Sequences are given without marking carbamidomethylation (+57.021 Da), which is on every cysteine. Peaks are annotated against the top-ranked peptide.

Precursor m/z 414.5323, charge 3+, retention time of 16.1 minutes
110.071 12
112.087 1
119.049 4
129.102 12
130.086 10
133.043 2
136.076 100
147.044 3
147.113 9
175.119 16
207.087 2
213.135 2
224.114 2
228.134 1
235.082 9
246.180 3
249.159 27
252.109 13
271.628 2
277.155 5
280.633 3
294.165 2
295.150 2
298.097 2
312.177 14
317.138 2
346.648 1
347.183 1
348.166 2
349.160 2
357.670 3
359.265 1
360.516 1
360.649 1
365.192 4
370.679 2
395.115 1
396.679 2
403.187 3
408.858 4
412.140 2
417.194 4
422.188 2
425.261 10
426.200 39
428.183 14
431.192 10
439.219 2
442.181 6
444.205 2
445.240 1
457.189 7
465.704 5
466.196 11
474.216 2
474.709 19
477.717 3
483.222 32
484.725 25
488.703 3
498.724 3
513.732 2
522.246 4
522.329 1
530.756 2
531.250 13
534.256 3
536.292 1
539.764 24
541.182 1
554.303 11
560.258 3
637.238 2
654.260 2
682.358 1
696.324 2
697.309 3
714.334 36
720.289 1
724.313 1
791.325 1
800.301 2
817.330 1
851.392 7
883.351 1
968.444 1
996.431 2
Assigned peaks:
  175.119 y(1)+
  312.177 y(2)+
  425.261 y(3)+
  213.135 y(3)++
  554.303 y(4)+
  714.334 y(5)+
  357.670 y(5)++
  851.392 y(6)+
  426.200 y(6)++
  483.222 y(7)++
  539.764 y(8)++
  277.155 b(2)+
  817.330 b(6)+
  294.165 y(2)-H2O+
  295.150 y(2)-NH3+
  536.292 y(4)-H2O+
  696.324 y(5)-H2O+
  697.309 y(5)-NH3+
  349.160 y(5)-NH3++
  417.194 y(6)-H2O++
  474.216 y(7)-H2O++
  474.709 y(7)-NH3++
  530.756 y(8)-H2O++
  531.250 y(8)-NH3++
  800.301 b(6)-NH3+
  249.159 a(2)+
  408.858 p-NH3+++
  224.114 internal NH-CO
  228.134 internal LN
  252.109 internal NH
  298.097 internal HC
  365.192 internal LNH
  412.140 internal NHC
  541.182 internal NHCE
  110.071 immonium H
  112.087 immonium R-NH3
  133.043 immonium C(cam)
  136.076 immonium Y
First choice: YLNHCELHR (99%)
Modifications: only the fixed ones | Theoretical neutral mass: 1240.5771 Da | Precursor mass error: -1.7 ppm | Bonds covered: 8 of 8 | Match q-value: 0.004 | Precursor neutral mass: 1240.575 Da | Peptide ends: one end was not made by the enzyme

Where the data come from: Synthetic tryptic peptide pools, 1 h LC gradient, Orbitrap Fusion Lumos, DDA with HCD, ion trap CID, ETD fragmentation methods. Sample details: run type: standard; material: synthetic tryptic peptide pool. How were the ions fragmented? By HCD. Source: synthetic peptides.